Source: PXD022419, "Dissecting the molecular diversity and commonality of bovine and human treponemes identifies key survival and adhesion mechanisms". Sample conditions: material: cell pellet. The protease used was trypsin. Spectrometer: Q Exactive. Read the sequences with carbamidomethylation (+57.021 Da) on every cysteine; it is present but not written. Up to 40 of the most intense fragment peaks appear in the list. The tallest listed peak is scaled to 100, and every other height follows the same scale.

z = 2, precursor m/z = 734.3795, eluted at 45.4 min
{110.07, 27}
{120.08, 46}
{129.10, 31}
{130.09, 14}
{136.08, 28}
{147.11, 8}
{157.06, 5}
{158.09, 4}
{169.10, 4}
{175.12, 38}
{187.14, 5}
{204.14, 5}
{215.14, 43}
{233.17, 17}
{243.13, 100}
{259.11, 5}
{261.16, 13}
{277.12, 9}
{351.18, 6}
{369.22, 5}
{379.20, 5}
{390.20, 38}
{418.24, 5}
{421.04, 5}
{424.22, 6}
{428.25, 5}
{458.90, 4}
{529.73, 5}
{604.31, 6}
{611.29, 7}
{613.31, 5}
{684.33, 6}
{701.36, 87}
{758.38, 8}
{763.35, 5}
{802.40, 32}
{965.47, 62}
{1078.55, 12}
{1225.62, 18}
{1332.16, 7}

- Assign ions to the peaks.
  y1 +R = 175.12 | y3 +KD = 418.24 | y5 +GE = 604.31 | y6 +P = 701.36 | y6++ = 351.18 | y7 +T = 802.40 | y8 +Y = 965.47 | y9 +L = 1078.55 | y10 +F = 1225.62 | y10++ = 613.31 | b2 +IE = 243.13 | b3 +F = 390.20 | y1-NH3 = 158.09 | y6-NH3 = 684.33 | a2 = 215.14 | int. FL-CO = 233.17 | int. EF-H2O = 259.11 | int. FL = 261.16 | int. EF = 277.12 | int. FLY = 424.22 | imm(F) = 120.08 | imm(Y) = 136.08

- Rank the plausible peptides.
  #1 IEFLYTPGEKDR [99%]

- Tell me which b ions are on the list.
  b2 and b3.